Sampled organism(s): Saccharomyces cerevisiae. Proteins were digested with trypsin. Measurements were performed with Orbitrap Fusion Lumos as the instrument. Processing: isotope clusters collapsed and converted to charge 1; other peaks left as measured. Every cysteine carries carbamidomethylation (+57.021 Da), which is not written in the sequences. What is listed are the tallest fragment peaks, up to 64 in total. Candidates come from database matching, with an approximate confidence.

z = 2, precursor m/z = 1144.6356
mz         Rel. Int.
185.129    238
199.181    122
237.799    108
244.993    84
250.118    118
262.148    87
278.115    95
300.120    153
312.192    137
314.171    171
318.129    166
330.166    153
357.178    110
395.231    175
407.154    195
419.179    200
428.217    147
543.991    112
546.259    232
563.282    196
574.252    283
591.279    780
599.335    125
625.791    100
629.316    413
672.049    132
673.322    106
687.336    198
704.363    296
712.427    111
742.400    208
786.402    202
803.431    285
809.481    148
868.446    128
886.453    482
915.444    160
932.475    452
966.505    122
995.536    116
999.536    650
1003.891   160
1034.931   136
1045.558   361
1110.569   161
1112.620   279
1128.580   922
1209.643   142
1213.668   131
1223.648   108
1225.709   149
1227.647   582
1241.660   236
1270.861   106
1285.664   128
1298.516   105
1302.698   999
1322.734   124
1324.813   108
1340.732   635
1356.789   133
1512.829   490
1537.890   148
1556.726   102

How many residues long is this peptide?
Residues: 20.

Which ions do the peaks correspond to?
- 1356.79: y12
- 185.13: b2 +AI
- 314.17: b3 +E
- 428.22: b4 +N
- 591.28: b5 +Y
- 704.36: b6 +L
- 803.43: b7 +V
- 932.48: b8 +E
- 1045.56: b9 +L
- 1302.70: b11 +KE
- 1512.83: b13 +PL
- 1225.71: y11-H2O
- 574.25: b5-NH3
- 687.34: b6-NH3
- 786.40: b7-NH3
- 915.44: b8-NH3
- 1285.66: b11-NH3
- 563.28: a5
- 300.12: int TTD-H2O
- 312.19: int PLT
- 318.13: int TTD
- 330.17: int TDL
- 357.18: int IEN
- 407.15: int ENY
- 419.18: int TTTD
- 629.32: int PLTTTD

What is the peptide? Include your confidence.
#1 AIENYLVELKEPLTTTDLIL, 0.99

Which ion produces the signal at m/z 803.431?
The m/z 803.431 peak is b7, meaning the first 7 residues (AIENYLV), charge 1+.